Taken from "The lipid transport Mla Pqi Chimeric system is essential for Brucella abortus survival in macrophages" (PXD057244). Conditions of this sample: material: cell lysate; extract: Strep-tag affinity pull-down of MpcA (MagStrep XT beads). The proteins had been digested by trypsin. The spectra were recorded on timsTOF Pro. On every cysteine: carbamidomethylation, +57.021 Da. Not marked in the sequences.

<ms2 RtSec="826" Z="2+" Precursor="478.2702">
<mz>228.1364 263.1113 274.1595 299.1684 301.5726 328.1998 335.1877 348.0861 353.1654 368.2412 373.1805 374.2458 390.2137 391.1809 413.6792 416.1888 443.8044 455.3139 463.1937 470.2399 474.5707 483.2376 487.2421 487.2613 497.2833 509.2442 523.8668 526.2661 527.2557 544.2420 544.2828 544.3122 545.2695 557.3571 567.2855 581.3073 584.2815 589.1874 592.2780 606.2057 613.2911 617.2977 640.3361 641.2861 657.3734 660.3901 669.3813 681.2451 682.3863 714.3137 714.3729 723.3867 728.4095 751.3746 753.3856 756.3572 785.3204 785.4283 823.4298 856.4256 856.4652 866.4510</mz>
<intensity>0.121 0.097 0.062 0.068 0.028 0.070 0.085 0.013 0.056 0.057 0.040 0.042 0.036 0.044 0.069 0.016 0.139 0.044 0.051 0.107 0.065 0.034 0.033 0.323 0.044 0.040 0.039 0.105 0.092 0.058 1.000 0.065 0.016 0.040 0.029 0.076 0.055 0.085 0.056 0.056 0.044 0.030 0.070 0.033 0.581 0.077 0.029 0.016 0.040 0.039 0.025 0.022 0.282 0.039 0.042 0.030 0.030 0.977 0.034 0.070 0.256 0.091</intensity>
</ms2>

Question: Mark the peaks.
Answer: 390.2137 = y3, 487.2613 = y4, 544.2828 = y5, 657.3734 = y6, 728.4095 = y7, 785.4283 = y8, 856.4652 = y9, 228.1364 = b3, 299.1684 = b4, 373.1805 = y3-NH3, 470.2399 = y4-NH3, 526.2661 = y5-H2O, 527.2557 = y5-NH3, 640.3361 = y6-NH3

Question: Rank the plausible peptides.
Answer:
#1 VAGALGPTNR [confident]

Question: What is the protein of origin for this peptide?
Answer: Methionine synthase (metH, Q57FI9), residues 145 to 154.